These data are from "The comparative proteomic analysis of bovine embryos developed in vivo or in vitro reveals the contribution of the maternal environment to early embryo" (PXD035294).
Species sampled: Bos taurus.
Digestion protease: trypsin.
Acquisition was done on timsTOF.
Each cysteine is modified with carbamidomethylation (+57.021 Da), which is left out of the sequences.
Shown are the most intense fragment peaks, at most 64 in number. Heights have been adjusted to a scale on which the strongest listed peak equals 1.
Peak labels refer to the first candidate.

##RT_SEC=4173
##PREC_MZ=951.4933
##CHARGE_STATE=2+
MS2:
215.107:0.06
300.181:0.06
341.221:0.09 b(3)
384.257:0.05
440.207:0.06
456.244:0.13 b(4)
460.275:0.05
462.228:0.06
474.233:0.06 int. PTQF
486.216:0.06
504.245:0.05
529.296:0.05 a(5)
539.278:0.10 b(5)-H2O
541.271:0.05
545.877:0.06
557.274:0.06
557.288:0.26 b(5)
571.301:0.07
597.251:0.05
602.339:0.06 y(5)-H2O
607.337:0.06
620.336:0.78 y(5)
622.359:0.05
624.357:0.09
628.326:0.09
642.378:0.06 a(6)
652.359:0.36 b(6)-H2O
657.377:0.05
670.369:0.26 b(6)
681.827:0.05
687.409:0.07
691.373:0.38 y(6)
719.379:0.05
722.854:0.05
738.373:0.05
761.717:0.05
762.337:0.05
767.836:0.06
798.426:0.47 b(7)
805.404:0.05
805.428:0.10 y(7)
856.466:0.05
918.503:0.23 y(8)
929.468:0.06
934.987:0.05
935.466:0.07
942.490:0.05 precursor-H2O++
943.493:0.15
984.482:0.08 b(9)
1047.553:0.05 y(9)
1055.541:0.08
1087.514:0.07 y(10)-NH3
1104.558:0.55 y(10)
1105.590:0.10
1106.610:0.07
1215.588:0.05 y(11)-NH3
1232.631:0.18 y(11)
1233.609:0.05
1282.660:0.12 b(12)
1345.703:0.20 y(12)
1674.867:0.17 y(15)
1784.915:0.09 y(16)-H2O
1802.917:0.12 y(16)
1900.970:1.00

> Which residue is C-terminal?
K (lysine).

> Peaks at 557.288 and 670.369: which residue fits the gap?
Gap 113.081: leucine or isoleucine (L/I), residue mass 113.084.

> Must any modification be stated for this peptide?
No, none to report.

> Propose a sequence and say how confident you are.
VQLDTIQGELNAPTQFK (99%)

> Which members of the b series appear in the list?
b3, b4, b5, b6, b7, b9 and b12.

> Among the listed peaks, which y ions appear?
y5, y6, y7, y8, y9, y10, y11, y12, y15 and y16.

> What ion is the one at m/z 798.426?
The signal at m/z 798.426 is annotated b(7): the first 7 residues (VQLDTIQ), charge 1+.